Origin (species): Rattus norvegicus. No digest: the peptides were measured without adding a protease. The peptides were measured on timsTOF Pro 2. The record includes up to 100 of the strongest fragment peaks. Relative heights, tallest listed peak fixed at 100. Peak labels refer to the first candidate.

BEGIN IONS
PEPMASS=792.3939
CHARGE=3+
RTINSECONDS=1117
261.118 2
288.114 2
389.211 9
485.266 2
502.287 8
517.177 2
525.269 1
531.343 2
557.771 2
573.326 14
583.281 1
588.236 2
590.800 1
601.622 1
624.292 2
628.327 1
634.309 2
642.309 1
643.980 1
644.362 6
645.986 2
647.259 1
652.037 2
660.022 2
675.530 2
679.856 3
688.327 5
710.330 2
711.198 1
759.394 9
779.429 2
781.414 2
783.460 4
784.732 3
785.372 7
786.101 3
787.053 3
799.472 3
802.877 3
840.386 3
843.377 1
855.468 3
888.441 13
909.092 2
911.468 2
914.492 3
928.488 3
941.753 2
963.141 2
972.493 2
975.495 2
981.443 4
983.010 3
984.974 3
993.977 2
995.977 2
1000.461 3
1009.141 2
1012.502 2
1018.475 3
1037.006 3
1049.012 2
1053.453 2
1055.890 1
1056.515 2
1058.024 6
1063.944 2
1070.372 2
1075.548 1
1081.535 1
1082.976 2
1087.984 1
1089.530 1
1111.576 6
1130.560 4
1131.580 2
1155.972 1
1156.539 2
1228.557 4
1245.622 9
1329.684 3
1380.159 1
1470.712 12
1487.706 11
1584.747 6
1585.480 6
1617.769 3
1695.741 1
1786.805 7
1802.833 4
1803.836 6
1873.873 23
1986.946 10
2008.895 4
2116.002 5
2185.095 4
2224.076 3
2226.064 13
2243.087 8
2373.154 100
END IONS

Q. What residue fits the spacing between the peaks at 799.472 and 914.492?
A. The match is aspartate (D): gap 115.020, residue mass 115.027.

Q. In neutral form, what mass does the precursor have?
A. A neutral mass of 2374.160 Da follows from (m/z − 1.00728) × 3.

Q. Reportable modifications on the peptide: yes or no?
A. No, there is none to report.

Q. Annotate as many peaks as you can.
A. [(1873.873, "b17"), (573.326, "b5"), (2226.064, "b20-NH3"), (888.441, "y8"), (1470.712, "b13-NH3"), (1487.706, "b13"), (1986.946, "b18"), (1245.622, "b11"), (389.211, "y3"), (759.394, "y7"), (502.287, "y4"), (2243.087, "b20"), (1058.024, "b19²⁺"), (1803.836, "b16 13C"), (644.362, "y6"), (1130.560, "b10"), (1228.557, "b11-NH3"), (1802.833, "b16"), (1000.461, "y9-NH3"), (679.856, "b12²⁺"), (984.974, "b18-H2O²⁺"), (914.492, "b8"), (799.472, "b7"), (1012.502, "b9-NH3"), (1131.580, "b10 13C"), (261.118, "y2"), (1049.012, "b19-H2O²⁺"), (485.266, "y4-NH3"), (993.977, "b18²⁺"), (1075.548, "y19²⁺")]

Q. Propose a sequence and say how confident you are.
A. QPHIPLIDDTDLEEDAALKQN - almost certain, 99%